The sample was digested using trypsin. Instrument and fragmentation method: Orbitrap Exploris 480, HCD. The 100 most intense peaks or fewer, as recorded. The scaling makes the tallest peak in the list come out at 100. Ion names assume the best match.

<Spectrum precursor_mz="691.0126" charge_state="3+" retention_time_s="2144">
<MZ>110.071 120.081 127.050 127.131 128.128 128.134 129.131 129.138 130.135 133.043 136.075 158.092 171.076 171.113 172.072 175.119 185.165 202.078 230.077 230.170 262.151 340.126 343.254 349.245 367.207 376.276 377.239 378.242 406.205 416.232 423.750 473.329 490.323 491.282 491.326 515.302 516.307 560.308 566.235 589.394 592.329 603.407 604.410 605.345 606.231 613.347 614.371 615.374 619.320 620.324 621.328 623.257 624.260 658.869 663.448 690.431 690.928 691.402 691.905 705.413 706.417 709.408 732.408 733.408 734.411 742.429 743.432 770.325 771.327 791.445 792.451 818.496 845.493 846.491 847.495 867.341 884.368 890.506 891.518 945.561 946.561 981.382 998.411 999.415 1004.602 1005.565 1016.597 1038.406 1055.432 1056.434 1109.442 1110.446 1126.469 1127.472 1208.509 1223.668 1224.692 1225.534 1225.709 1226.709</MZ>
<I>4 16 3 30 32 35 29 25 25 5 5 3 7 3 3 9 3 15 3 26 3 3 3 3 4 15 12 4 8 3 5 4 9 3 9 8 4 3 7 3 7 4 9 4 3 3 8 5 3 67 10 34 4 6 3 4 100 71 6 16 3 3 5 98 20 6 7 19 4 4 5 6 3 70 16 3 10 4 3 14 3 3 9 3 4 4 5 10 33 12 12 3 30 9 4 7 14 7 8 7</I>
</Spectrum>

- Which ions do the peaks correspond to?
    175.119 y1
  262.151 y2
  406.205 y4
  566.235 y5
  623.257 y6
  770.325 y7
  884.368 y8
  998.411 y9
  1055.432 y10
  1126.469 y11
  1225.534 y12
  377.239 b1
  491.282 b3
  620.324 b4
  733.408 b5
  846.491 b6
  945.561 b7
  1016.597 b8
  158.092 y1-NH3
  606.231 y6-NH3
  867.341 y8-NH3
  981.382 y9-NH3
  1038.406 y10-NH3
  1109.442 y11-NH3
  1208.509 y12-NH3
  349.245 a1
  592.329 a4
  705.413 a5
  818.496 a6
  171.113 internal-VA
  172.072 internal-GN
  120.081 imm F
  133.043 imm C(cam)
  230.170 intact tag
  127.131 tag reporter
  128.128 tag reporter
  128.134 tag reporter
  129.131 tag reporter
  129.138 tag reporter
  130.135 tag reporter
  378.242 b1 M+1
  621.328 b4 M+1
  624.260 y6 M+1
  706.417 a5 M+1
  734.411 b5 M+1
  771.327 y7 M+1
  847.495 b6 M+1
  946.561 b7 M+1
  999.415 y9 M+1
  1056.434 y10 M+1
  1110.446 y11-NH3 M+1
  1127.472 y11 M+1

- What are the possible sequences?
  [TMT6plex]-FGGEILVAGNNFGC[Carbamidomethyl]GSSR (prob. 0.99)